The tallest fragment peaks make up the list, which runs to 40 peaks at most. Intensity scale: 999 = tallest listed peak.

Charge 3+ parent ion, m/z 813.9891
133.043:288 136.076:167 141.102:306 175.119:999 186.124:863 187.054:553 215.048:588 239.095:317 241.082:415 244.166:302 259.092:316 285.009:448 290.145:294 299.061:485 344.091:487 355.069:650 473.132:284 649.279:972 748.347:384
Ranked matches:
#1 C(pyrocam)AEESC(cam)FMHQADDKVTEEDR	weak
Measured neutral mass: 2438.945 Da
Fragment ions: 133.04 [immonium C(cam)]; 175.12 [y(1)]; 187.05 [a(2)]; 215.05 [b(2)]; 241.08 [int. EE-H2O]; 259.09 [int. EE]; 290.15 [y(2)]; 344.09 [b(3)]; 473.13 [b(4)]; 649.28 [y(5)]; 748.35 [y(6)]

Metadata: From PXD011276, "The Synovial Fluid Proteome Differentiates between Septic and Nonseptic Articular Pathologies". Sample species: Equus caballus. enzyme=trypsin. Data were collected on Q Exactive.